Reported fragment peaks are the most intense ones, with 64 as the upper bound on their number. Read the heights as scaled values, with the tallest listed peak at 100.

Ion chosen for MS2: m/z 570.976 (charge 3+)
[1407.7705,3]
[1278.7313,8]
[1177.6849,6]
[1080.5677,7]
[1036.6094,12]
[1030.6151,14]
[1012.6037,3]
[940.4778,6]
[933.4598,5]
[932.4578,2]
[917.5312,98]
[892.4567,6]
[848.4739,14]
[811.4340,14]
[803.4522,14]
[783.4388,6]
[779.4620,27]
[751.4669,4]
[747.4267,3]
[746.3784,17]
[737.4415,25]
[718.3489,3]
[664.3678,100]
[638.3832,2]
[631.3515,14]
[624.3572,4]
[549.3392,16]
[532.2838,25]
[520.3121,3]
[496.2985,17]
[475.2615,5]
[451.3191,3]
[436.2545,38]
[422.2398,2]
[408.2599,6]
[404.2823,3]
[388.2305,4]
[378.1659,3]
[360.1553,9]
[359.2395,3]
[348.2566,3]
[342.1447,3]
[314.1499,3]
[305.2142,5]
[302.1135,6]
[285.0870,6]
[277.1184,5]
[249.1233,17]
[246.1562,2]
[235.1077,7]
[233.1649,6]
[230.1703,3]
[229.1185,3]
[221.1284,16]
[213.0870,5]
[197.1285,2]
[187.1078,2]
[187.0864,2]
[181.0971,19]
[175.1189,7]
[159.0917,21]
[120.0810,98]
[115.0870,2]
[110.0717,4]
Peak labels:
ion	m/z
y1	175.12
y4	388.23
y5	475.26
y6	532.28
y7	631.35
y8	746.38
y9	932.46
b1	404.28
b4	779.46
b6	1080.57
a3	638.38
a4	751.47
immonium F	120.08
immonium W	159.09
intact tag	305.21
Candidate: [+304.2071]-VDFLWDVGSGVGR
Chance of being right: 0.99
PTMs: a TMTpro tag on the N-terminus | Backbone bonds with an ion: 8 of 12 | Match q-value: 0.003 | Protein match: Laminin subunit alpha-2 (LAMA2, A0A9F5ICV6) | Order taken from the database: D2-L4, G10-G12

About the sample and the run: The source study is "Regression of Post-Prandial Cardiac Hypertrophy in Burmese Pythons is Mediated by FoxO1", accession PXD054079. Biological source: Python bivittatus. Experimental condition: material: heart ventricle tissue; mixed: pooled feeding timepoints (TMT multiplex). Digestion was done with trypsin. The instrument in this experiment was Q Exactive HF-X. Fragment peaks have been charge-reduced to 1+ wherever their charge could be determined.